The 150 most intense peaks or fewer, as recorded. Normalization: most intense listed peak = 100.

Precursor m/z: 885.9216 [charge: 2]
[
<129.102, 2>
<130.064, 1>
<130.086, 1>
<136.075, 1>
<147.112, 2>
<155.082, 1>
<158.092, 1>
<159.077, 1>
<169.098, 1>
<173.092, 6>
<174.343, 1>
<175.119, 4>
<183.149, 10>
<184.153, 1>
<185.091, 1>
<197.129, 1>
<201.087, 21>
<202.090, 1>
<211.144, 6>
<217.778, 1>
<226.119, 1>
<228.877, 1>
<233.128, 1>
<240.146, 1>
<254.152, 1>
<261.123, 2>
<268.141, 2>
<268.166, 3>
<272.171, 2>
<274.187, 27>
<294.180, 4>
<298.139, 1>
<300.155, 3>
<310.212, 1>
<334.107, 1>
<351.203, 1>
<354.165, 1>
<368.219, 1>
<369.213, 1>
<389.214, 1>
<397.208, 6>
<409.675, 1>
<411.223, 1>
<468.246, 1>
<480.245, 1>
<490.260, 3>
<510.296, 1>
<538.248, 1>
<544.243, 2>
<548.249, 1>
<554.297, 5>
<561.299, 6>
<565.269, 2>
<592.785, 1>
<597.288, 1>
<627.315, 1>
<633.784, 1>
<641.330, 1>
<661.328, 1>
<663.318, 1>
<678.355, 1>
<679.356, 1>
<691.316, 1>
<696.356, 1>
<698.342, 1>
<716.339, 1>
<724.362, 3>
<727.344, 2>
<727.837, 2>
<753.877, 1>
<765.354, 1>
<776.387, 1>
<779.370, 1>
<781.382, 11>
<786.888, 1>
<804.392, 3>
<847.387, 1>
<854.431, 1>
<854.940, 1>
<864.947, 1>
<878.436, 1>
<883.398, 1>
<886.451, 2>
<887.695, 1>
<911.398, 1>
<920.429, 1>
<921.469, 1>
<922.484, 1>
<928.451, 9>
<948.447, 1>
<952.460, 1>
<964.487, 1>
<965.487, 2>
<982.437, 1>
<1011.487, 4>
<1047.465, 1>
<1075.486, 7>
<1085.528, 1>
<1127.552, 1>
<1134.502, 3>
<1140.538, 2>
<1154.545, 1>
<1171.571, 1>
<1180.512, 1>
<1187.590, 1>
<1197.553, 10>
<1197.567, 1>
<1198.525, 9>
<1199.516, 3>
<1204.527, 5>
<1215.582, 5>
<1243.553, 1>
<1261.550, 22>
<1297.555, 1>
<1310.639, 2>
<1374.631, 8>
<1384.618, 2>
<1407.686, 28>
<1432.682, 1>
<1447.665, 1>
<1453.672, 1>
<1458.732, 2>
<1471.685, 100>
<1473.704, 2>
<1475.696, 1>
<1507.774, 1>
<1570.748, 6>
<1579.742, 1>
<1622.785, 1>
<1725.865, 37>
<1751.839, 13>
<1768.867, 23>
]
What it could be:
* AEVPLGEM(ox)FGYATDVR: 99%
PTMs: oxidation on M8; Chemical formula: C78H119N19O26S; Theoretical neutral mass: 1769.8294 Da; Order not fixed by the main ion series: A1-E2
Identified fragments:
1471.685 y13
1407.686 y13-CH4SO
274.187 y2
1261.550 y11
201.087 b2
781.382 y7
183.149 PL-CO internal
1197.553 y11-CH4SO
928.451 y8
1374.631 y12
1075.486 y9
397.208 b4
561.299 y5
1570.748 y14
173.092 a2
211.144 PL internal
1204.527 y10
1011.487 y9-CH4SO
175.119 y1
300.155 b3
268.166 PLG internal
724.362 y6
490.260 y4
727.344 y13-H2O++
544.243 PLGEM(ox) internal
1310.639 y12-CH4SO
691.316 PLGEM(ox)F internal
369.213 a4
389.214 y3
197.129 VP internal
136.075 imm. Y
202.090 b2 iso1
334.107 GEM(ox) internal
184.153 PL-CO internal iso1
696.356 b7
310.212 VPL internal
1453.672 y13-H2O
538.248 y9++
510.296 b5
158.092 y1-NH3

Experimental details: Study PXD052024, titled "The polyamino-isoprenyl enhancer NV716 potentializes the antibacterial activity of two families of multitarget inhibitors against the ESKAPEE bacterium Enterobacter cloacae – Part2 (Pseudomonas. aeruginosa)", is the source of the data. This sample is of Pseudomonas aeruginosa BWHPSA046 origin. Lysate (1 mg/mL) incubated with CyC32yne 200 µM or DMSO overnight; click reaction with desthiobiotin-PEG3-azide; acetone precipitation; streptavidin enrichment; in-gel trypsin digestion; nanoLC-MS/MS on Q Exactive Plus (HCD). The sample: strain: PAO1; material: total cell lysate; extract: streptavidin enrichment of desthiobiotin-clicked proteins. Enzymatic digestion was performed using trypsin. Instrument used: Q Exactive Plus. The peak lists were processed by MaxQuant, which moves fragments of known charge to their 1+ m/z.